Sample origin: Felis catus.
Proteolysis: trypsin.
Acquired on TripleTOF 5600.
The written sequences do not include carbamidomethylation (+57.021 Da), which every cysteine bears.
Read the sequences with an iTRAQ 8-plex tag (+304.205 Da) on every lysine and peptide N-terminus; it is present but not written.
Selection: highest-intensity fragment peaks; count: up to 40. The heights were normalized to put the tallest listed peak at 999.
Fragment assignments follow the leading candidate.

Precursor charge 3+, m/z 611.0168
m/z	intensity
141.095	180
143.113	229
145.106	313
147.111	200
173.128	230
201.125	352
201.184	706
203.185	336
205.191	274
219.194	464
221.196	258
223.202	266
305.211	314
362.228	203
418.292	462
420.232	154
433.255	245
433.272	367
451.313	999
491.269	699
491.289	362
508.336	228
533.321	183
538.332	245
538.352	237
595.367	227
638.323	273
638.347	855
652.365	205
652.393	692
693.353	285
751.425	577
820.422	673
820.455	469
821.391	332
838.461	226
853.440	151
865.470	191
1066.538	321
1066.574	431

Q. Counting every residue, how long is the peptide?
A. Peptide length = 12 residues.

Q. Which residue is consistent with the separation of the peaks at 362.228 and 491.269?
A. gap=129.041; residue=glutamate (E); residue mass=129.043

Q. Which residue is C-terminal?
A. Lysine, K.

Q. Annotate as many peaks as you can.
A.
mz,ion
451.31,y1
538.35,y2
595.37,y3
652.39,y4
362.23,b1
491.27,b2
638.35,b3
751.43,b4
838.46,b5
1066.57,b7
820.46,b5-H2O
305.21,intact tag

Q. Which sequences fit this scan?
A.
  GEFLSLDLGGSK (confidence 99%)

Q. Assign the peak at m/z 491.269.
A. Identity of m/z 491.269: b2 - the first 2 residues (GE), charge 1+.

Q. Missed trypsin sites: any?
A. Zero.

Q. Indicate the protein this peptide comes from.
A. hexokinase (HK1, A0ABI7YB77), residues 78 to 89.